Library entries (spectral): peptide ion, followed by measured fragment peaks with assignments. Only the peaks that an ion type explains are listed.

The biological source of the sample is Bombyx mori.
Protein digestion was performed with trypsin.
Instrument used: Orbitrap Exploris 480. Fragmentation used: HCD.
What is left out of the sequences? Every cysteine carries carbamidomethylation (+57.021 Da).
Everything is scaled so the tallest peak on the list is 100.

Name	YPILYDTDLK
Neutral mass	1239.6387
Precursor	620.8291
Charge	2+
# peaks
129.103=32 (y1-H2O)
130.087=19 (y1-NH3)
136.077=100 (imm. Y)
147.114=33 (y1)
183.150=56 (PI-CO internal)
199.182=7 (IL-CO internal)
211.146=29 (PI internal)
227.177=6 (IL internal)
233.131=25 (a2)
249.161=15 (LY-CO internal)
260.199=33 (y2)
261.126=26 (b2)
277.156=8 (LY internal)
324.230=12 (PIL internal)
332.112=5 (DTD internal)
374.210=9 (b3)
375.226=7 (y3)
392.186=5 (LYD internal)
476.276=14 (y4)
487.296=7 (b4)
495.175=8 (YDTD internal)
539.302=6 (y9^2+)
591.306=11 (y5)
754.367=33 (y6)
849.445=4 (y7-H2O)
866.429=4 (b7)
867.452=61 (y7)
980.538=29 (y8)
1077.591=10 (y9)
Confidence: secure